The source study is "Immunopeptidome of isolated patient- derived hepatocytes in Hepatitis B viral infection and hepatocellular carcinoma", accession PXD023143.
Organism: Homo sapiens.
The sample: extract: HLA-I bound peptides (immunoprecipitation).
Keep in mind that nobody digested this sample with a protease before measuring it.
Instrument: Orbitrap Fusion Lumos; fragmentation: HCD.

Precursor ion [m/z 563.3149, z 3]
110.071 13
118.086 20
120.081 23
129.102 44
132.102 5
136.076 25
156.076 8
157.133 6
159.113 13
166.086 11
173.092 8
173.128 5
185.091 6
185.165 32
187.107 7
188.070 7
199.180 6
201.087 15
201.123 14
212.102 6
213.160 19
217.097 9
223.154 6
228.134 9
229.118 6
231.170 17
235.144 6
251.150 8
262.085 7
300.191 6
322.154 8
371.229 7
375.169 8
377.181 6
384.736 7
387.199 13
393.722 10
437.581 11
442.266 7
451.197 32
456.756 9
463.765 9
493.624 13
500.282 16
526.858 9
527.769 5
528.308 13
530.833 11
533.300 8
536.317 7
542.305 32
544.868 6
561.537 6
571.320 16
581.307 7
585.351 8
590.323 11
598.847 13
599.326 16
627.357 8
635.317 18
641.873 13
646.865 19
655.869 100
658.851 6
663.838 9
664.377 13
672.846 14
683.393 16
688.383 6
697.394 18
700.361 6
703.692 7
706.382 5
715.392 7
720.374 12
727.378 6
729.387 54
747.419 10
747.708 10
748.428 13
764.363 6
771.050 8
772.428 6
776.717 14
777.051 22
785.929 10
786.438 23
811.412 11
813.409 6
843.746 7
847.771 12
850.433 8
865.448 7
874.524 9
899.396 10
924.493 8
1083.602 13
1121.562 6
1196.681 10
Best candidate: KLEAKTDPSILGGM[+15.9949]IV - 99%
PTMs: oxidation on M14; Molecular formula: C74H130N18O24S; Monoisotopic mass: 1686.9226 Da; Precursor mass error: +0.2 ppm; Bond coverage: 9 of 15; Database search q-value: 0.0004; From protein: ATP synthase peripheral stalk subunit OSCP, mitochondrial (ATP5PO, P48047); Location: 172-187; Precursor neutral mass: 1686.923 Da
Fragment annotation:
b13^2 655.87
b14^2 729.39
b10^2 542.31
b7 786.44
y1 118.09
y2-H2O 213.16
b13-H2O^2 646.87
y2 231.17
b11^2 598.85
b10 1083.60
b7^2 393.72
b15^2 785.93
b11 1196.68
int(LGG) 228.13
b12^2 627.36
int(LGGM[+15.9949]) 375.17
b10-H2O^2 533.30
b4 442.27
b3 371.23
int(GGM[+15.9949]) 262.09